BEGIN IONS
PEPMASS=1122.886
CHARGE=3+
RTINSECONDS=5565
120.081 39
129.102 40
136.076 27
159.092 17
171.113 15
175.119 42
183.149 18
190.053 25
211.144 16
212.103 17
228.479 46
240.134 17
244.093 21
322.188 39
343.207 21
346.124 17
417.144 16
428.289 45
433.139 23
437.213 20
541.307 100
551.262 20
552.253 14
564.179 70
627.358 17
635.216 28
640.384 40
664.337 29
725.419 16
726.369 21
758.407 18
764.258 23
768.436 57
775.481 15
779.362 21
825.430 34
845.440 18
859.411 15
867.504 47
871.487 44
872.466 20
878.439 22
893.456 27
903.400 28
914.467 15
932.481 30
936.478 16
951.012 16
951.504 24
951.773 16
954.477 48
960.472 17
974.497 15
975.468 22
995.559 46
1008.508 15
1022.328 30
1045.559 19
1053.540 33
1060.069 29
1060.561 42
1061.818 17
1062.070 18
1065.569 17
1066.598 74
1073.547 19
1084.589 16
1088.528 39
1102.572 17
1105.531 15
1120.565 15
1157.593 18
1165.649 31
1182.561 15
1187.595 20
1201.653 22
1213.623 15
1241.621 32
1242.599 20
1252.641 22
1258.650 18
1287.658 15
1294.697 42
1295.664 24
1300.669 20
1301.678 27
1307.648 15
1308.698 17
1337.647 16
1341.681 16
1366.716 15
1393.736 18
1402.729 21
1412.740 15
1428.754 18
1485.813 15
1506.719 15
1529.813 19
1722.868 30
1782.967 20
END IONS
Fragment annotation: 175.119 is y1; 190.053 is b1; 343.207 is y3; 433.139 is b3; 541.307 is y5; 564.179 is b4; 635.216 is b5; 640.384 is y6; 726.369 is int(PLEKEE); 764.258 is b6; 768.436 is y7; 867.504 is y8; 995.559 is y9; 1022.328 is b8; 1060.069 is y19++; 1066.598 is y10; 1165.649 is y11; 1294.697 is y12; 1366.716 is y24++; 1393.736 is y25-NH3++
Match: (+42.01)-M(+15.99)ENMAEEELLPLEKEEVEVAQVQVPTPAR (0.70) / (+42.01)-MENM(+15.99)AEEELLPLEKEEVEVAQVQVPTPAR (0.30)
Source protein: tRNA (guanine(27)-N(2))-dimethyltransferase (TRMT1L, Q7Z2T5) | Protein's organism: Homo sapiens

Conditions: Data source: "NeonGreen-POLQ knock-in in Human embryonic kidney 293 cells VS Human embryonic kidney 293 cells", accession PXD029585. The sample was sourced from Homo sapiens. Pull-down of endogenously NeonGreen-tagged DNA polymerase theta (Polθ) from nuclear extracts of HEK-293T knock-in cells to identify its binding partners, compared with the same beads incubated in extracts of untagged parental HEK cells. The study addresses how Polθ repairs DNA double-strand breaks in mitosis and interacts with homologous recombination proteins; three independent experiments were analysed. Sample conditions: strain: HEK-293T; material: nuclear extract; extract: mNeonGreen-Trap immunoprecipitation. Digestion enzyme: trypsin. Spectra were acquired by HCD fragmentation; the instrument was Orbitrap Exploris 480.